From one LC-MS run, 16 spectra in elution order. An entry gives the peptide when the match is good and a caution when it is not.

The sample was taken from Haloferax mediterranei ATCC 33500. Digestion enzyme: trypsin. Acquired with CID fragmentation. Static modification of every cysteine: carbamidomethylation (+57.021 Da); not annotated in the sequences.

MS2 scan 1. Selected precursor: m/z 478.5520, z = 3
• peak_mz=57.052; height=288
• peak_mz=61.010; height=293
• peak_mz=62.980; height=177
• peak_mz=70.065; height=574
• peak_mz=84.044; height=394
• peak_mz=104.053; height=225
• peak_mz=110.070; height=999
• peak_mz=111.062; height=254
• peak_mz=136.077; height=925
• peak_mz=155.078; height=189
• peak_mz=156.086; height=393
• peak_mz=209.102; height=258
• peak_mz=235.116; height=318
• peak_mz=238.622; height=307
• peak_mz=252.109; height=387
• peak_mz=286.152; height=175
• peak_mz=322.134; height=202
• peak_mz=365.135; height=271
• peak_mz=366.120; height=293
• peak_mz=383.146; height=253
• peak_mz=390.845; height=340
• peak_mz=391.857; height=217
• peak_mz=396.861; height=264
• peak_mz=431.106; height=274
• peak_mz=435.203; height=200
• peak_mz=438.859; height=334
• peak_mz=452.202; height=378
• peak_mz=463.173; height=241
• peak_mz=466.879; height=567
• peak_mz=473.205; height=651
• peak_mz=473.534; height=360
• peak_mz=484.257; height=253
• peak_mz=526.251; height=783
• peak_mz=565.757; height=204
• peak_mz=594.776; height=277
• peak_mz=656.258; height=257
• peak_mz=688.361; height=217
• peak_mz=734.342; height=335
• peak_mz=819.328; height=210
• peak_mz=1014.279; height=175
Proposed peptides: {"MNHPGYYSAHTR": 0.70, "anything else": 0.30}
Annotation:
70.065 → P immonium
104.053 → M immonium
110.070 → H immonium
136.077 → Y immonium
286.152 → y5^2
322.134 → int YSA
365.135 → b3-H2O
366.120 → b3-NH3
383.146 → b3
463.173 → b4-NH3
484.257 → y4
526.251 → y9^2
594.776 → y10^2
734.342 → y6

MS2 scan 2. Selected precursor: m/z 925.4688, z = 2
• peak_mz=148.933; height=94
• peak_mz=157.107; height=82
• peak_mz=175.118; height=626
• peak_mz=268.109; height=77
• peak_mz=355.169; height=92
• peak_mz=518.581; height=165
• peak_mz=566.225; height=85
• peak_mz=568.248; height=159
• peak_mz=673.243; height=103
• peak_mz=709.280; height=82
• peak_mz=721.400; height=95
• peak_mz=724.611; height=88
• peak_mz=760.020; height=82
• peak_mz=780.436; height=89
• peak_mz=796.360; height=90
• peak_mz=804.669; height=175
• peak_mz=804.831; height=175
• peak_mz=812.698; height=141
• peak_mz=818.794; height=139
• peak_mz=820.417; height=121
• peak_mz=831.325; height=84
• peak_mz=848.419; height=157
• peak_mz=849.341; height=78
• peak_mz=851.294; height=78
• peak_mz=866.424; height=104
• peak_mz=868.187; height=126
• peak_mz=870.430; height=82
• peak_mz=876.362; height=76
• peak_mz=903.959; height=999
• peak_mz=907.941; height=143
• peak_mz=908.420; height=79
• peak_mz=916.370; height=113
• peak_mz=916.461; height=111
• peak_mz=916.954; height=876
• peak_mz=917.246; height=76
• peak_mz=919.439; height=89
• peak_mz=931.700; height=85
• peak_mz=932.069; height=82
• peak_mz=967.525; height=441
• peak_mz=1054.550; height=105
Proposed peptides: {"GPGGNQNK(+43.01)SPGPGAQATIR": 0.30, "anything else": 0.70}
Annotation:
157.107 → y1-H2O
175.118 → y1
796.360 → b8
848.419 → y17^2
967.525 → y10
1054.550 → y11

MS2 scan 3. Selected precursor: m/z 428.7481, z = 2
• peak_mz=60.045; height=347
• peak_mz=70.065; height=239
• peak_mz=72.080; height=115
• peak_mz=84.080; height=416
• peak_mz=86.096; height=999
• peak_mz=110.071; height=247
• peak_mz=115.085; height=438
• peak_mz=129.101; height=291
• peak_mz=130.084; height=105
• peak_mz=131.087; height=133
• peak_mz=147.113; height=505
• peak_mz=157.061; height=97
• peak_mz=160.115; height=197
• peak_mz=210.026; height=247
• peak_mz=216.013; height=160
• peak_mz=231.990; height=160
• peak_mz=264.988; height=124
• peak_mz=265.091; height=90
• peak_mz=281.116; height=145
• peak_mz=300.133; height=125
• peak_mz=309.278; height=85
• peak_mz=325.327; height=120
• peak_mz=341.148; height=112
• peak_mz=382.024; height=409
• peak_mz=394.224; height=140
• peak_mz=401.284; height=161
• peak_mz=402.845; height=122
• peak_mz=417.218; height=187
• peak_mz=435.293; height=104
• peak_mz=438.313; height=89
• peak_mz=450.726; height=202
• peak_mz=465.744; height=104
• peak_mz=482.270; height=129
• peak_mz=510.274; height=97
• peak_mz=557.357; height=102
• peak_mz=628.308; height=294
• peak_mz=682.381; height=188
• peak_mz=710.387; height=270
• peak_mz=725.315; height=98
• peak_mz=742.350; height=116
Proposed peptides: {"(+27.99)-DRPISLK": 0.35, "DRPIS(+27.99)LK": 0.10, "anything else": 0.55}
Annotation (top candidate):
60.045 → S immonium
70.065 → P immonium
84.080 → K-NH3 immonium
86.096 → L/I immonium
129.101 → y1-H2O
130.084 → y1-NH3
147.113 → y1
300.133 → b2
510.274 → b4
557.357 → y5
710.387 → b6

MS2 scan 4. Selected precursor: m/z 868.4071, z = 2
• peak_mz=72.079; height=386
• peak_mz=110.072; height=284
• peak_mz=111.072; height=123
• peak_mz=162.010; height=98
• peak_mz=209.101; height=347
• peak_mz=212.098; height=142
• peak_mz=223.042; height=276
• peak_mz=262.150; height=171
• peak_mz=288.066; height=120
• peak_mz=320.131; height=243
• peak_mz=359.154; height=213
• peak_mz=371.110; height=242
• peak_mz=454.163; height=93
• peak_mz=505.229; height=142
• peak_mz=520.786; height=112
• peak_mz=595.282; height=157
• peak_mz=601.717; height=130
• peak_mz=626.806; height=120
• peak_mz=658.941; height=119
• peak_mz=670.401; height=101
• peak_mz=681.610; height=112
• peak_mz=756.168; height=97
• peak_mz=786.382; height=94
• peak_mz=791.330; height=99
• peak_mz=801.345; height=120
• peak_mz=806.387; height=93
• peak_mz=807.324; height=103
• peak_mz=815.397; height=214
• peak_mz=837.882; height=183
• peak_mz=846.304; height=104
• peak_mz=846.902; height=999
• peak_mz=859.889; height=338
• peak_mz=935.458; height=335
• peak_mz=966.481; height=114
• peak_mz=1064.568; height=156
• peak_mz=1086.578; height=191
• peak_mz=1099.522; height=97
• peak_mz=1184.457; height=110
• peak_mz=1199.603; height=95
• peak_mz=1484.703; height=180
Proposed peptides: {"HAEEK(+43.01)YPYGINESR": 0.35, "anything else": 0.65}
Annotation:
110.072 → H immonium
209.101 → b2
262.150 → y2
320.131 → b3-H2O
505.229 → y4
595.282 → int K(+43.01)YPY
626.806 → y10-NH3^2
801.345 → b6
859.889 → prec-NH3^2
935.458 → y8

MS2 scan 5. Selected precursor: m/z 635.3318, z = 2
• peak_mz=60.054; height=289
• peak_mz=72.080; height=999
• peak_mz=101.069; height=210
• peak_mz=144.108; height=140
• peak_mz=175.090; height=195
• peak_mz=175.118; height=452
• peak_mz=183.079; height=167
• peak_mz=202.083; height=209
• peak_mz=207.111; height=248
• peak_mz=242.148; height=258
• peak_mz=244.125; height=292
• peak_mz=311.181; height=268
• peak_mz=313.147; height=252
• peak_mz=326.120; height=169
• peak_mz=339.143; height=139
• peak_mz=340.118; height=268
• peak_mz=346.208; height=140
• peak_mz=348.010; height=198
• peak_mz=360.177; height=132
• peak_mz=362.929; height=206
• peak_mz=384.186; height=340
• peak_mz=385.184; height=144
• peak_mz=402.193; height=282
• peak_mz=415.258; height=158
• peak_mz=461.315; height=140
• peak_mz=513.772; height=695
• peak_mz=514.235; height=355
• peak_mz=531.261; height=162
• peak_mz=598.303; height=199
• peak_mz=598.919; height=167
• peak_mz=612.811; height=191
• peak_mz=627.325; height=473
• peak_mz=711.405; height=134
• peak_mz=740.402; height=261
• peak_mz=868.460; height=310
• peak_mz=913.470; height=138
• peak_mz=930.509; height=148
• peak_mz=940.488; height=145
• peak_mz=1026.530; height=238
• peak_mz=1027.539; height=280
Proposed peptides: {"SGVSAQLLSHDR": 0.99}
Annotation:
72.080 → V immonium
101.069 → Q immonium
175.118 → y1
242.148 → int QL
244.125 → b3
313.147 → b4-H2O
384.186 → b5-H2O
402.193 → b5
513.772 → y9^2
514.235 → y4
627.325 → y5
740.402 → y6
868.460 → y7
1026.530 → y9
1027.539 → y9 iso1

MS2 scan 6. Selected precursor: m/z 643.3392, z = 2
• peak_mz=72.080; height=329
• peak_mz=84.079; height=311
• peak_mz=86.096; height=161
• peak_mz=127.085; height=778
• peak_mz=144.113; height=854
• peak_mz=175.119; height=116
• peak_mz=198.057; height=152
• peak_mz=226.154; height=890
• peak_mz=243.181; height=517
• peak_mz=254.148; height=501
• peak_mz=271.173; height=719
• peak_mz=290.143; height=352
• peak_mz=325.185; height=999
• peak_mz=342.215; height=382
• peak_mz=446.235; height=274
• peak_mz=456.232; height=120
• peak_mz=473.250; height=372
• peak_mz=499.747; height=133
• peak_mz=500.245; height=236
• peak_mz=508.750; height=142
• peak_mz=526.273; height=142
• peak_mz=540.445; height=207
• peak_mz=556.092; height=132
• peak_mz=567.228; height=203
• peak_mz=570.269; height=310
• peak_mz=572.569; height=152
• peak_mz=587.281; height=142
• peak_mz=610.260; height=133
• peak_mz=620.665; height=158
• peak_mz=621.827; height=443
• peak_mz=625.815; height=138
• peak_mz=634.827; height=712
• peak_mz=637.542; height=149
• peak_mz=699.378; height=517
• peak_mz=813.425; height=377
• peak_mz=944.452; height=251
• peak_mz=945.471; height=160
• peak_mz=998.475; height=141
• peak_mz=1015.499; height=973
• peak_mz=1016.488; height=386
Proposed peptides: {"K(+43.01)VAMNGPVGVDR": 0.85, "(+43.01)-KVAMNGPVGVDR": 0.05}
Annotation (top candidate):
72.080 → V immonium
144.113 → a1
175.119 → y1
243.181 → a2
254.148 → b2-NH3
271.173 → b2
290.143 → y2
325.185 → b3-NH3
342.215 → b3
446.235 → y4
456.232 → b4-NH3
473.250 → b4
499.747 → y10-NH3^2
570.269 → b5-NH3
634.827 → prec-NH3^2
699.378 → y7
813.425 → y8
944.452 → y9
998.475 → y10-NH3
1015.499 → y10

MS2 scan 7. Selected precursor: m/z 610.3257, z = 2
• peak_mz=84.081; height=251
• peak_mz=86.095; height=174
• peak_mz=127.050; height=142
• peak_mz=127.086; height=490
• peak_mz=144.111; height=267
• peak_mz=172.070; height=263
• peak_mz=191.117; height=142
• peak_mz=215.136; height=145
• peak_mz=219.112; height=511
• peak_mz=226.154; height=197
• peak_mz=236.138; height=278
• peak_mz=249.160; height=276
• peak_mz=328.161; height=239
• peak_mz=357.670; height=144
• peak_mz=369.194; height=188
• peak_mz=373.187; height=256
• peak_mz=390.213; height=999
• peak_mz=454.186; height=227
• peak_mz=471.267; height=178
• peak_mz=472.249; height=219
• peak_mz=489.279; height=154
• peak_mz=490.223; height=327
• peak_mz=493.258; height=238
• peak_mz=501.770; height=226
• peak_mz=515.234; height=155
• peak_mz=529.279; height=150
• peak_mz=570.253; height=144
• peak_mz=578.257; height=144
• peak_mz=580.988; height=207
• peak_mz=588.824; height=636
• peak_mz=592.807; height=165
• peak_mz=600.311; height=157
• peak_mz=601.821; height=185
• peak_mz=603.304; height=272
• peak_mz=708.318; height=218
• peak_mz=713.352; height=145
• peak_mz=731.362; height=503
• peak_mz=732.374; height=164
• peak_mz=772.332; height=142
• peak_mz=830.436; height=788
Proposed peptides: {"AFK(+43.01)VQINDGGK": 0.40, "anything else": 0.60}
Annotation:
84.081 → K-NH3 immonium
86.095 → L/I immonium
191.117 → a2
219.112 → b2
357.670 → y7-NH3^2
373.187 → b3-NH3
390.213 → b3
471.267 → b4-H2O
472.249 → b4-NH3
489.279 → b4
490.223 → y5
600.311 → b5-NH3
601.821 → prec-NH3^2
603.304 → y6
713.352 → y7-H2O
731.362 → y7
830.436 → y8

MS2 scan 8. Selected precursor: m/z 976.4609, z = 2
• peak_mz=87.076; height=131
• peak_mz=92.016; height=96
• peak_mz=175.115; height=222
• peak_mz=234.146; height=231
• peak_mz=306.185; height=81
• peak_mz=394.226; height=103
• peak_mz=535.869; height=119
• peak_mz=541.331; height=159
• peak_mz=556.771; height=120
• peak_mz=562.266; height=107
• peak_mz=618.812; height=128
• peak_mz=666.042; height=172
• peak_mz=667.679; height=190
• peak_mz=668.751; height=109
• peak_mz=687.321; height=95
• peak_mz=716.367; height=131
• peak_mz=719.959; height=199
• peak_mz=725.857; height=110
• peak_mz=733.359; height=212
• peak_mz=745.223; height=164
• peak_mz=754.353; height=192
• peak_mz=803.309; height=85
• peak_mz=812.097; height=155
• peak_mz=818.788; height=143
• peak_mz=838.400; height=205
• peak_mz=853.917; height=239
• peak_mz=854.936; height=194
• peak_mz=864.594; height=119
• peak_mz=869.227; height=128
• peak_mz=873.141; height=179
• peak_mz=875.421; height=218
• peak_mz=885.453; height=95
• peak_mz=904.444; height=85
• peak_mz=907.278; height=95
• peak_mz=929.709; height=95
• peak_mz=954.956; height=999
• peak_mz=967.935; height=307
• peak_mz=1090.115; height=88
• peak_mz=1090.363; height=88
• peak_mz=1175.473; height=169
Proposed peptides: no confident match

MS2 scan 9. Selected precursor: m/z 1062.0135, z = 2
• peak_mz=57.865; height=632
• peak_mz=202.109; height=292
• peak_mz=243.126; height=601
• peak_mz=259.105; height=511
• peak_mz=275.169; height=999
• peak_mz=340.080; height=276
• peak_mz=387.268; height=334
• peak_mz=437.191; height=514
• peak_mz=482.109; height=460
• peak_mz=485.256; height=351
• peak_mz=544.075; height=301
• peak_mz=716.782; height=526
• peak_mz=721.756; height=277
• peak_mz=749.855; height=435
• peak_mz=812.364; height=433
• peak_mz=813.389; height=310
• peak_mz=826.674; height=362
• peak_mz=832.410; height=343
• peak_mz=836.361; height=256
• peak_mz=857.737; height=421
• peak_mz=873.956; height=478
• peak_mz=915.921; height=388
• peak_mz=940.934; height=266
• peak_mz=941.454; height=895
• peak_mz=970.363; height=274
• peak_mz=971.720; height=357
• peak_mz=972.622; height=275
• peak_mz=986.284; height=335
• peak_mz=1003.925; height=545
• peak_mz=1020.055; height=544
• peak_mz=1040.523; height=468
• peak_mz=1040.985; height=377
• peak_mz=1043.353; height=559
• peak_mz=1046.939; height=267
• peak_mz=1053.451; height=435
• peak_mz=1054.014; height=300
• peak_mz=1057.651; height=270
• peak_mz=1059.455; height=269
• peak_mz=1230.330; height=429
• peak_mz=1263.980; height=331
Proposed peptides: no peptide assigned

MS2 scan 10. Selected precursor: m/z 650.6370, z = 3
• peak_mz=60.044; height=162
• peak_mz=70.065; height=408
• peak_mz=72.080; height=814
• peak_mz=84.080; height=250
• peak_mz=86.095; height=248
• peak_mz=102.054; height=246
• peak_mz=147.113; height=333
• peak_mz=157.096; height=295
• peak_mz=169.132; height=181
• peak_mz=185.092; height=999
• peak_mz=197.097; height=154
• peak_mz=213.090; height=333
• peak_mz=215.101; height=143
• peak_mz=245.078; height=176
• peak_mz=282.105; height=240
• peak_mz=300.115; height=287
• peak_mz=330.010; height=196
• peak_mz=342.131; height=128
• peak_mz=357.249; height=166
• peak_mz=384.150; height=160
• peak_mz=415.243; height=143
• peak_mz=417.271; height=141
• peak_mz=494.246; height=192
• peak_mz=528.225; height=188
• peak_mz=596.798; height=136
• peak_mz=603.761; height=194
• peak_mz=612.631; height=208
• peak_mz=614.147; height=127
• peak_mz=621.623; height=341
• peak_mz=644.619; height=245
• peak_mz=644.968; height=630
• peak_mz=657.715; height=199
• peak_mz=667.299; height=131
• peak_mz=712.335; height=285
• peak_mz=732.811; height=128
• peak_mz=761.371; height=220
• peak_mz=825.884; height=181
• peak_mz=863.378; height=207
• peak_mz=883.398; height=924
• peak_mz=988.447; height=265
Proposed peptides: {"SPDEVIAEVDEEEEPIK plus a sodium ion in place of a proton (+21.982 Da), site not determined": 0.90}
Annotation:
60.044 → a1
70.065 → P immonium
72.080 → V immonium
84.080 → K-NH3 immonium
86.095 → L/I immonium
102.054 → E immonium
147.113 → y1
157.096 → a2
185.092 → b2
215.101 → int VD
245.078 → int DE
282.105 → b3-H2O
300.115 → b3
342.131 → int PDE
357.249 → y3
528.225 → b5
621.623 → y16^3
644.619 → prec-H2O^3
644.968 → prec-NH3^3
761.371 → y13^2
825.884 → y14^2
863.378 → b8
883.398 → y15^2
988.447 → y8

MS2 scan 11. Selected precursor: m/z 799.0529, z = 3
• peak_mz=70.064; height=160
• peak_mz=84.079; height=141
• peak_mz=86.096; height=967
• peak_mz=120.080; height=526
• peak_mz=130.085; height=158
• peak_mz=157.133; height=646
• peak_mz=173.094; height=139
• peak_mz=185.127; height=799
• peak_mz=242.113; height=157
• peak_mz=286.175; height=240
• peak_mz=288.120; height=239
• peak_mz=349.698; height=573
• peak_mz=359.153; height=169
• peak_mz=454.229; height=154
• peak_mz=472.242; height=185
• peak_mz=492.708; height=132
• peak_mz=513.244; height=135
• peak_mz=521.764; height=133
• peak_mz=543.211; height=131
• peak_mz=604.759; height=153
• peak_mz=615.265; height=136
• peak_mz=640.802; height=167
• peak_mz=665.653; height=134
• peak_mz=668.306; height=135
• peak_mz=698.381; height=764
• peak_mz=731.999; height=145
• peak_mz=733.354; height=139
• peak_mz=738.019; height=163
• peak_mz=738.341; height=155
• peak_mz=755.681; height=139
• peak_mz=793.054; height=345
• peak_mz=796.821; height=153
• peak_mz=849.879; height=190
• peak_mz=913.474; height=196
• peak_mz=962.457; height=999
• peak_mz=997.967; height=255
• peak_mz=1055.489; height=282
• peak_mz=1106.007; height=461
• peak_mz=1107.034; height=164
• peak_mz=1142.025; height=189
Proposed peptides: {"IATDAPQEEVSTAFNTPPESIR with a sodium ion in place of a proton (+21.982 Da); the site is not settled": 0.40, "anything else": 0.60}
Annotation:
70.064 → P immonium
86.096 → L/I immonium
120.080 → F immonium
157.133 → a2
185.127 → b2
286.175 → b3
288.120 → int ATD
349.698 → y6^2
359.153 → int ATDA
454.229 → b5-H2O
472.242 → b5
521.764 → y9-H2O^2
698.381 → y6
793.054 → prec-H2O^3
913.474 → y8
962.457 → y17^2
997.967 → y18^2
1055.489 → y19^2
1106.007 → y20^2

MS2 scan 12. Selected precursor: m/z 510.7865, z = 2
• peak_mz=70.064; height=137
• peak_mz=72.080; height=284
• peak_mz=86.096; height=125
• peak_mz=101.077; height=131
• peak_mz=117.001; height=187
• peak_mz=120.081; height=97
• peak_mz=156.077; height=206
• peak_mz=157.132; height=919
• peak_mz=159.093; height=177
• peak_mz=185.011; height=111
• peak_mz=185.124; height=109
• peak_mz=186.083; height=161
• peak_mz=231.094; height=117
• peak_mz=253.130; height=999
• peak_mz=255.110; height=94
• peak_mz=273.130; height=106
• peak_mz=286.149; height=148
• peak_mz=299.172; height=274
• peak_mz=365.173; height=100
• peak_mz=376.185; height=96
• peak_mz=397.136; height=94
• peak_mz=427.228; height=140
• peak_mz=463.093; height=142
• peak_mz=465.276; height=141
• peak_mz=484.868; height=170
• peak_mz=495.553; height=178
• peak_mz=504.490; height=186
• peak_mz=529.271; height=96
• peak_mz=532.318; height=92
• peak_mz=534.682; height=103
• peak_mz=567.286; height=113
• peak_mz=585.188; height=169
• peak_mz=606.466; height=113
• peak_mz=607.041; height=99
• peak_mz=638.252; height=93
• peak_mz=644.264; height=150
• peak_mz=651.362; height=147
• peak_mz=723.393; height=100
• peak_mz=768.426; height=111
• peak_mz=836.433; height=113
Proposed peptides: {"ALNAWVLPH": 0.99}
Annotation:
70.064 → P immonium
72.080 → V immonium
86.096 → L/I immonium
156.077 → y1
157.132 → a2
159.093 → W immonium
253.130 → y2
299.172 → b3
465.276 → y4
651.362 → y5
836.433 → y7

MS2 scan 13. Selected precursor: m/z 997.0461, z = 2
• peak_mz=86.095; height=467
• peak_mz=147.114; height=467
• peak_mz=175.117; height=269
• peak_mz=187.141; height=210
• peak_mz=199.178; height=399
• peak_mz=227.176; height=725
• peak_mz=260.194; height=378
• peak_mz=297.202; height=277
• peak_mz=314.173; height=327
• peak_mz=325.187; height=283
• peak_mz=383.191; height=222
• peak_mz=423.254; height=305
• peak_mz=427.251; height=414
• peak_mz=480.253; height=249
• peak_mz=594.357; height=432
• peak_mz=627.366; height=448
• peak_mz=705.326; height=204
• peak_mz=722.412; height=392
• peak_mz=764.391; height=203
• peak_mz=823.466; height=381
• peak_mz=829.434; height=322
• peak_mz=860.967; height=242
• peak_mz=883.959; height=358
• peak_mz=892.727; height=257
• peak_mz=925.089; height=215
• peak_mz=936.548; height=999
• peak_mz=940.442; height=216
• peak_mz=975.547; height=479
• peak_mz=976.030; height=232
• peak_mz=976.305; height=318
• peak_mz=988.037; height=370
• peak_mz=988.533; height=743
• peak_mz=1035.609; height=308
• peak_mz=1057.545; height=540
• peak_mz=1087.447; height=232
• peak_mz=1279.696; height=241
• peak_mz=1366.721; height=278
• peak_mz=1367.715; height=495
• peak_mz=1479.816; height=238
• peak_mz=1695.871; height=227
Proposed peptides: {"ILAESLSDEVLTQK(+43.01)YIK": 0.90}
Annotation:
86.095 → L/I immonium
147.114 → y1
199.178 → a2
227.176 → b2
260.194 → y2
423.254 → y3
427.251 → b4
594.357 → y4
627.366 → b6
722.412 → y5
823.466 → y6
829.434 → b8
883.959 → y15^2
936.548 → y7
988.037 → prec-H2O^2
988.533 → prec-NH3^2
1035.609 → y8
1057.545 → b10
1279.696 → y10
1366.721 → y11
1479.816 → y12
1695.871 → y14

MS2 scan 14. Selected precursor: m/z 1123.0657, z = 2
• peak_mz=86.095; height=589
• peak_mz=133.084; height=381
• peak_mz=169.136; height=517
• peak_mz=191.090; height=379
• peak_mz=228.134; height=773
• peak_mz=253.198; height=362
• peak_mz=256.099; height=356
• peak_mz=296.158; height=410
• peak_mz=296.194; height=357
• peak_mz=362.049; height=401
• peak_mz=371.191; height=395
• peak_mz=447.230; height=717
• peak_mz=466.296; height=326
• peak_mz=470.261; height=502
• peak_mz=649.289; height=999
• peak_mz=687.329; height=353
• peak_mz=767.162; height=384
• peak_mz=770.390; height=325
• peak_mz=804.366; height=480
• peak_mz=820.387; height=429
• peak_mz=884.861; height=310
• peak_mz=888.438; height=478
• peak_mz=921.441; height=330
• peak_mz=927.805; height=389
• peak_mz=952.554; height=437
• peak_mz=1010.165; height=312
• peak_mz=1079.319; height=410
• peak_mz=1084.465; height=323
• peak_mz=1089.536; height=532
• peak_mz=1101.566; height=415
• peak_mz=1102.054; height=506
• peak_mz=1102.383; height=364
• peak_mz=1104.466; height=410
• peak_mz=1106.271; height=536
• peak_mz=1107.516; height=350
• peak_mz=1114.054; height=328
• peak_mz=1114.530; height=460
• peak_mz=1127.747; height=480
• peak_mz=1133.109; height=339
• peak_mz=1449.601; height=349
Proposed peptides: {"NILELAGIQDAWTK(+43.01)SDGNTR": 0.35, "anything else": 0.65}
Annotation:
86.095 → L/I immonium
228.134 → b2
371.191 → int ELAG
447.230 → y4
470.261 → b4
649.289 → y6
820.387 → y7
888.438 → y16^2
921.441 → y8
952.554 → b9
1107.516 → y9
1114.054 → prec-H2O^2

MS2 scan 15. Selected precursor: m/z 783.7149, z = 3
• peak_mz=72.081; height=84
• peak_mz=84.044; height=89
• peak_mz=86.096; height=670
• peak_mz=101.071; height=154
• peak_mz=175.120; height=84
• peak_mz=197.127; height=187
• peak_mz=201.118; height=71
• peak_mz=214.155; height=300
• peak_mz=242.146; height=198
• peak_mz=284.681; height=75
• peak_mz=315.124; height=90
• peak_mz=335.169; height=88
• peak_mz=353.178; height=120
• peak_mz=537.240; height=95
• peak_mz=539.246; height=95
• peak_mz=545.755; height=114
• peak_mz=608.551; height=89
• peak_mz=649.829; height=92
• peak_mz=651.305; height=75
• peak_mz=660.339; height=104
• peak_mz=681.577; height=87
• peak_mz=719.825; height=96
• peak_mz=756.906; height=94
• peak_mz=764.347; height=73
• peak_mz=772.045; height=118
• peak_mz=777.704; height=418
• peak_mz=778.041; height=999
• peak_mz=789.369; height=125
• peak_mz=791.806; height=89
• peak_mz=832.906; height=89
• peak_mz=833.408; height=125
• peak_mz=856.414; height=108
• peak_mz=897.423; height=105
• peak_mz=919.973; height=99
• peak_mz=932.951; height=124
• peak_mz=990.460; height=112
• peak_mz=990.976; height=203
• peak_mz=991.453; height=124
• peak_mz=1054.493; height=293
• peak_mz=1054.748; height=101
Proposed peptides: {"QLGADAEAVAAALDELEDDGVVR with a sodium ion in place of a proton (+21.982 Da); the site is not settled": 0.40, "anything else": 0.60}
Annotation:
72.081 → V immonium
84.044 → E-H2O immonium
86.096 → L/I immonium
101.071 → a1
175.120 → y1
214.155 → a2
242.146 → b2
353.178 → b4-NH3
539.246 → b6-NH3
660.339 → y6
777.704 → prec-H2O^3
778.041 → prec-NH3^3
789.369 → y7
897.423 → y17^2
932.951 → y18^2
990.460 → y19^2
1054.493 → y21^2

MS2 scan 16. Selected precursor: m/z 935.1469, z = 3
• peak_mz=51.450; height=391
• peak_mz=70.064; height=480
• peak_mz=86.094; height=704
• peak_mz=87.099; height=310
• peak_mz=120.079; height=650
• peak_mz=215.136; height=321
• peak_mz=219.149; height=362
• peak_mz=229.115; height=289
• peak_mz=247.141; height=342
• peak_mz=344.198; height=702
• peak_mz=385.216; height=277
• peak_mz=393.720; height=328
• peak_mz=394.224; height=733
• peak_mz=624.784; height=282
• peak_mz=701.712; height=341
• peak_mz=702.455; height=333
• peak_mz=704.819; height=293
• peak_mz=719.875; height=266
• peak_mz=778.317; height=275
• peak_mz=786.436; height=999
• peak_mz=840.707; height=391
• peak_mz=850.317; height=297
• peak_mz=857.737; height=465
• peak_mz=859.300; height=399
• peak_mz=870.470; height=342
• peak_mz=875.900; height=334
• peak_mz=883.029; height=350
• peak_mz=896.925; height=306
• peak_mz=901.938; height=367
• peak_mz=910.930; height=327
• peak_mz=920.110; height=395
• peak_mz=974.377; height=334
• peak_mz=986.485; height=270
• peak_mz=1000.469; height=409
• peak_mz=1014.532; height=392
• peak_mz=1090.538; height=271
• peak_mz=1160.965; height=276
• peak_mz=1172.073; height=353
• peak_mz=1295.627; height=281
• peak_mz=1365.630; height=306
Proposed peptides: {"LTFVYDGLFDATPDLEVVPALATDAK + a sodium ion in place of a proton (+21.982 Da) (site open)": 0.40, "anything else": 0.60}
Annotation:
70.064 → P immonium
86.094 → L/I immonium
120.079 → F immonium
215.136 → b2
344.198 → b3-H2O
393.720 → y8^2
786.436 → y8
1090.538 → y21^2
1172.073 → y22^2
1365.630 → b12